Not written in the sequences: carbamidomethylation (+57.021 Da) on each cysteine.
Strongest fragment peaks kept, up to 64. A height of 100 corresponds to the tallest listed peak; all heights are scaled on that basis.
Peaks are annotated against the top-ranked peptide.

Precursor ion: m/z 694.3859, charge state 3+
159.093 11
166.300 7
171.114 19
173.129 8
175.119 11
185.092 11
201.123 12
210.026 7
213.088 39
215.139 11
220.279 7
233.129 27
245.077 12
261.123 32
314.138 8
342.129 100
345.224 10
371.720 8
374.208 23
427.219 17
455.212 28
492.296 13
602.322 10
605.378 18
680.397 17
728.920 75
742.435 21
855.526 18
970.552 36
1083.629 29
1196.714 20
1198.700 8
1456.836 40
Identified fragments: y1 +R = 175.119, y3 +LG = 345.224, y4 +F = 492.296, y5 +L = 605.378, y6 +H = 742.435, y6++ = 371.720, y7 +L = 855.526, y8 +D = 970.552, y9 +L = 1083.629, y10 +L = 1196.714, y11++ +Y = 680.397, y12 +P = 1456.836, y12++ = 728.920, b2 +VA = 171.114, int PD-CO = 185.092, int PD = 213.088, int PY-CO = 233.129, int DE = 245.077, int PY = 261.123, int PDE = 342.129, int IPY = 374.208, int PDEI = 455.212, int PYLLD = 602.322
Interpretation: VAPDEIPYLLDLHLFLGR
Conf.: 0.99
Next best: none in contention
Calculated monoisotopic mass: 2080.1357 Da
Precursor error: +0.1 ppm
Explained intensity: 87%
Protein match: ATP-dependent RNA helicase DDX54 (DDX54, Q8TDD1)
Position in protein: 442-459
Species: Homo sapiens
Order not shown by the fragments: V1-A2, P3-I6, L16-G17

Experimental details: Taxonomy: Homo sapiens. Experimental condition: strain: HEK293T; material: cells; genotype: overexpression of GFP-USF2; treatment: GFP-Trap pull-down (bait GFP-USF2); extract: GFP-Trap eluate. Digestion enzyme: trypsin. Instrument used: Orbitrap Exploris 240. Fragmentation used: HCD.